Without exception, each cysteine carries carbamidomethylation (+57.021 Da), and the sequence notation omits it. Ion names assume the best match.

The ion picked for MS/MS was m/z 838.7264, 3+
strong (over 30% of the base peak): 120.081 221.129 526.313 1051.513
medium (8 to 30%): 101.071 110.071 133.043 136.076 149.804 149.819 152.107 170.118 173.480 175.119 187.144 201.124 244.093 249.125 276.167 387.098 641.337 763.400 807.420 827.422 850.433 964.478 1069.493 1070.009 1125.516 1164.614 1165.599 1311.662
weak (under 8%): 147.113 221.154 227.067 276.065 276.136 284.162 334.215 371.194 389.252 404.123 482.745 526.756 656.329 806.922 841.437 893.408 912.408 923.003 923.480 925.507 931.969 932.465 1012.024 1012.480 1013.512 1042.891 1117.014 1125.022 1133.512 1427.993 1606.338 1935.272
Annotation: 175.119 [y1 +R], 276.167 [y2 +T], 389.252 [y3 +I], 526.313 [y4 +H], 641.337 [y5 +D], 827.422 [y6 +W], 964.478 [y7 +H], 482.745 [y7^2], 1051.513 [y8 +S], 1164.614 [y9 +L], 1311.662 [y10 +F], 656.329 [y10^2], 763.400 [y11^2 +K(hib)], 806.922 [y12^2 +S], 850.433 [y13^2 +S], 931.969 [y14^2 +Y], 1069.493 [y16^2 +DC], 1133.512 [y17^2 +Q], 249.125 [b2 +TF], 841.437 [y13-H2O^2], 1125.022 [y17-NH3^2], 221.129 [a2], 201.124 [int. LS], 244.093 [int. QD], 276.065 [int. DC], 276.136 [int. FQ], 404.123 [int. QDC], 101.071 [imm Q], 110.071 [imm H], 120.081 [imm F], 133.043 [imm C(cam)], 136.076 [imm Y], 807.420 [y12^2 13C], 932.465 [y14^2 13C], 1125.516 [y17-NH3^2 13C]
Sequences that fit: {"TFQDCYSSK(hib)FLSHWDHITR": 0.90}
PTMs: hydroxyisobutyrylation on K9 | Elemental formula: C113H160N30O34S | Error: +5.6 ppm | Explained intensity: 70% | Measured neutral mass: 2513.157 Da

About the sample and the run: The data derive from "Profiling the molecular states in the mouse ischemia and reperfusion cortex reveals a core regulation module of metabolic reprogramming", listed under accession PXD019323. Organism(s): Mus musculus. Protein digestion was performed with trypsin. Instrument and fragmentation method: Q Exactive Plus, HCD.